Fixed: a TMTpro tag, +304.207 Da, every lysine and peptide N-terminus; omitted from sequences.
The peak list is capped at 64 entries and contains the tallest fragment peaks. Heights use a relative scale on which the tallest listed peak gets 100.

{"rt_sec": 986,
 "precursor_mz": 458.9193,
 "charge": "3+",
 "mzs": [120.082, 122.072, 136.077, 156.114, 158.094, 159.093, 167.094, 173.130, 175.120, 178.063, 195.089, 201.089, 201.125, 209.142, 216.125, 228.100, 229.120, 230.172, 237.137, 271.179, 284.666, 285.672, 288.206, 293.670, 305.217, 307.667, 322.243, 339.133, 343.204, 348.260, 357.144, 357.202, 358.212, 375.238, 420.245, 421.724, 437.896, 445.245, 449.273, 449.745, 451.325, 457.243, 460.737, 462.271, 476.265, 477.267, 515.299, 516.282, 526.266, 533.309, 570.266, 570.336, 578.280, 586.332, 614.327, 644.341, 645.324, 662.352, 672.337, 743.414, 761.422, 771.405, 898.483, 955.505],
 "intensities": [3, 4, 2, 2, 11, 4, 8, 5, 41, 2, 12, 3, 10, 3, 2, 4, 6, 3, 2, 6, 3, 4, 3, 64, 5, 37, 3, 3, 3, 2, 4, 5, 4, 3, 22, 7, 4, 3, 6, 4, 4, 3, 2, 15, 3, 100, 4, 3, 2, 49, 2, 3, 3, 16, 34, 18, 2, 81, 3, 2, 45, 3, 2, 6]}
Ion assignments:
y1 +R 175.120
y2 +L 288.206
y3 +S 375.238
y4 +S 462.271
y5 +A 533.309
y6 +E 662.352
y7 +V 761.422
y8 +H 898.483
y8^2+ 449.745
y9 +G 955.505
b1 +D 420.245
b2 +G 477.267
b3 +H 614.327
b3^2+ 307.667
b4^2+ +V 357.202
b5^2+ +E 421.724
b6^2+ +A 457.243
y1-NH3 158.094
y2-NH3 271.179
y3-NH3 358.212
y4-NH3 445.245
y5-H2O 515.299
y5-NH3 516.282
y6-H2O 644.341
y6-NH3 645.324
y7-H2O 743.414
a2 449.273
a3 586.332
int. GH-CO 167.094
int. SL-CO 173.130
int. GH 195.089
int. EA 201.089
int. SL 201.125
int. HV-CO 209.142
int. VE 229.120
int. HV 237.137
cleaved tag 305.217
Proposed peptides: {"DGHVEASSLR": "99%"}
PTMs: only the fixed ones
Mass error: +9.9 ppm
Explained intensity: 81%
Cleavages seen: 9 of 9
Protein match: Serine-rich coiled-coil domain-containing protein 1 (Ccser1, Q8C0C4)
Taxon: Mus musculus
Stretches of unproven order: none

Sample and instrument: The sample under study is from Mus musculus. Digested with trypsin. Setup: Orbitrap Exploris 480, HCD.